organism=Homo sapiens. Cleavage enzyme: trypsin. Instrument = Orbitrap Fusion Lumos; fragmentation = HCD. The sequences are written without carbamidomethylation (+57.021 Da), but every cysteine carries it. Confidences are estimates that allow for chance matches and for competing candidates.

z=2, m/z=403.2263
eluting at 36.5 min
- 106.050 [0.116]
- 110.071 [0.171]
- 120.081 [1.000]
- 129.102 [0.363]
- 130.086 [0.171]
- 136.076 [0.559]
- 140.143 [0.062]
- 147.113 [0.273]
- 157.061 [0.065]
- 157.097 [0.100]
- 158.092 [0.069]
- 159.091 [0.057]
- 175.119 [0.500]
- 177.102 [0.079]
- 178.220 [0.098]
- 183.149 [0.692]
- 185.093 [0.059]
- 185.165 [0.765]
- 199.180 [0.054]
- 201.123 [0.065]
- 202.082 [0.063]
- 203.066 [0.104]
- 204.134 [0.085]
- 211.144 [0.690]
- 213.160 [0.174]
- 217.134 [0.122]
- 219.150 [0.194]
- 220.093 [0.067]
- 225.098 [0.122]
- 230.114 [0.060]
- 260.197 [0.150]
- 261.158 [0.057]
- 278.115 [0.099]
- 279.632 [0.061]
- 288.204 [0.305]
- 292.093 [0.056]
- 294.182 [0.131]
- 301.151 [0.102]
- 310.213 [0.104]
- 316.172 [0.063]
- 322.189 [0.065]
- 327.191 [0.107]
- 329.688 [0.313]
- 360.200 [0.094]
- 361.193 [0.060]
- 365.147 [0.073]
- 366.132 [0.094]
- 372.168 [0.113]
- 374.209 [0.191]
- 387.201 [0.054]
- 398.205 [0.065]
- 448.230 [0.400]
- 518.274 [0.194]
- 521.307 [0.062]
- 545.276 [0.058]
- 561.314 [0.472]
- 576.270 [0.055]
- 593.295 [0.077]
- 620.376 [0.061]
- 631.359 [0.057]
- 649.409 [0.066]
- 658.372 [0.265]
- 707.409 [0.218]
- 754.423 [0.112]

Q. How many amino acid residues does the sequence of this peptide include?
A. A total of 7 residues.

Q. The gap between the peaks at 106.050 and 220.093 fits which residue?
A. Peak-to-peak difference 114.043; matches asparagine (N), residue mass 114.043.

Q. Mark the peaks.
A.
185.165  a2
136.076  imm. Y
213.160  b2
106.050  y1
310.213  b3
203.066  y2-NH3
366.132  y3-NH3
593.295  y5
365.147  y3-H2O
220.093  y2
202.082  y2-H2O
576.270  y5-NH3

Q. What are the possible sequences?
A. VIPLYNS, probability 90%

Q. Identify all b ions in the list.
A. b2 and b3.

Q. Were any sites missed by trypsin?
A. Missed cleavages: none.

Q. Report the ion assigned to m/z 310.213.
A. The m/z 310.213 peak is b3, meaning the first 3 residues (VIP), charge 1+.